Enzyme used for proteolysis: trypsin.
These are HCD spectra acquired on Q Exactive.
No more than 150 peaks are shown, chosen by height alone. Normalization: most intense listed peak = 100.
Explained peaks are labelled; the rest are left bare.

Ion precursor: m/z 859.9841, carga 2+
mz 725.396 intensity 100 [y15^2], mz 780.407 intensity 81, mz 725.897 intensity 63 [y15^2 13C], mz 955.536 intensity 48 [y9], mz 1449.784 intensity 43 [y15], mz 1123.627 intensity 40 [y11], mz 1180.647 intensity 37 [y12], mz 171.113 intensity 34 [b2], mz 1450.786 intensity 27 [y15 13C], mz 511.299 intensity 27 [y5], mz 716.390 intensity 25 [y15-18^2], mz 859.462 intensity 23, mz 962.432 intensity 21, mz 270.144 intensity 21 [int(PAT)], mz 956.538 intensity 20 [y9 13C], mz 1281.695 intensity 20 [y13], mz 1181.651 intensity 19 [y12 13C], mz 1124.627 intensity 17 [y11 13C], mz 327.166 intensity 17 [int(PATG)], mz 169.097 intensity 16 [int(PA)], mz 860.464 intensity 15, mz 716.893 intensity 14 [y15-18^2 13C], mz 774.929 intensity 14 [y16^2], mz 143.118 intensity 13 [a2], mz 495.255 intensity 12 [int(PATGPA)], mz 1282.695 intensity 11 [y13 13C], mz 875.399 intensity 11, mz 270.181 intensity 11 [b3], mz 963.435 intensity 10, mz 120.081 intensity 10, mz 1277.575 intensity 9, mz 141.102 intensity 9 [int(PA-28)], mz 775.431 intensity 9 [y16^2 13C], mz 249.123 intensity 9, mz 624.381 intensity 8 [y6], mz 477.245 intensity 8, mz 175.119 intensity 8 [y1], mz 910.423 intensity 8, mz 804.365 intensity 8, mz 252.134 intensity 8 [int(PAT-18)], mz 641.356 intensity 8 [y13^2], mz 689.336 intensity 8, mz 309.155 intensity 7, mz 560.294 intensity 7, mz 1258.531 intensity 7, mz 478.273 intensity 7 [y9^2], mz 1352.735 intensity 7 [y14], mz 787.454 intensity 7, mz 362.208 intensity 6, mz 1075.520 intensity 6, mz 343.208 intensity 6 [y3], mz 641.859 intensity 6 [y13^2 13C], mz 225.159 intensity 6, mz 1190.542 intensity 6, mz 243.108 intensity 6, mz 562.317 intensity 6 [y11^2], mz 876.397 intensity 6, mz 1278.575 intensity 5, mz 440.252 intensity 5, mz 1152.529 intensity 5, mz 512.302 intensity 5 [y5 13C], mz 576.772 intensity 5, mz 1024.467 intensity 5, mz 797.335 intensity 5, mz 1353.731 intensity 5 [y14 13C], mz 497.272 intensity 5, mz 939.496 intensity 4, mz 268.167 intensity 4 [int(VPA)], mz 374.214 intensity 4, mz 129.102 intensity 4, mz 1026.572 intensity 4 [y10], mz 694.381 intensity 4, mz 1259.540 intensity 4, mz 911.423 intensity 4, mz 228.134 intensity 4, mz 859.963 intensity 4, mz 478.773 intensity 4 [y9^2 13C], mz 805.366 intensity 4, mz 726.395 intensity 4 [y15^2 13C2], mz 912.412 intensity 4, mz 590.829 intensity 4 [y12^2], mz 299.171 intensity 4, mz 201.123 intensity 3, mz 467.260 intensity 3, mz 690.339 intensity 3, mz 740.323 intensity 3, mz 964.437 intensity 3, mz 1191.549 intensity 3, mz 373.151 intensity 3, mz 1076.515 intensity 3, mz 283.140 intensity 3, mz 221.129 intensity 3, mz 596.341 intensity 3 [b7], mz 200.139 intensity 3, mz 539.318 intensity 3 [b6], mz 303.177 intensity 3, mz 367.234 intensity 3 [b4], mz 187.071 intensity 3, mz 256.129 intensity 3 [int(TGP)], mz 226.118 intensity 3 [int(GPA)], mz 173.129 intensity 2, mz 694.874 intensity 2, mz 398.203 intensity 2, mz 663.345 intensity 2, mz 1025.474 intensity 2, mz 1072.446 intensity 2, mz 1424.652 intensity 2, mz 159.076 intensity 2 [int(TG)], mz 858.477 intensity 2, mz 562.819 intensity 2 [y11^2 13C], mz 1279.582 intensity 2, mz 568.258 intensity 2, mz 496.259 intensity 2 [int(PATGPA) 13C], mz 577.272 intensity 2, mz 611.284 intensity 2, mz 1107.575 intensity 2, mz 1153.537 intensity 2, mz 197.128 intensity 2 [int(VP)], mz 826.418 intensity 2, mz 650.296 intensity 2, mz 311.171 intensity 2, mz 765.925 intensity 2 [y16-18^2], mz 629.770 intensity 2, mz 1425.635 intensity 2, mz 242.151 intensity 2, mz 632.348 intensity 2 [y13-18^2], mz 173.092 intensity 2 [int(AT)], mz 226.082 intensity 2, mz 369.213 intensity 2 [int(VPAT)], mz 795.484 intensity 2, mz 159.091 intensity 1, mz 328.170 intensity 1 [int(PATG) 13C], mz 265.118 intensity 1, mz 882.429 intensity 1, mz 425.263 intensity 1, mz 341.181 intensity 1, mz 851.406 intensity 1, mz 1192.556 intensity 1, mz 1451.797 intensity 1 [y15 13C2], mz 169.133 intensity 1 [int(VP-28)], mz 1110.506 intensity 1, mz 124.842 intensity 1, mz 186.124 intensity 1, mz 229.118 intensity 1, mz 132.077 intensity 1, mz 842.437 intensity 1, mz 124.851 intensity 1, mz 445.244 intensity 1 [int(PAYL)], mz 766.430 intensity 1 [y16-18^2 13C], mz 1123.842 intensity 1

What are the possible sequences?
AVVPATGPAPAYLPAPAR
Est. probability: 99%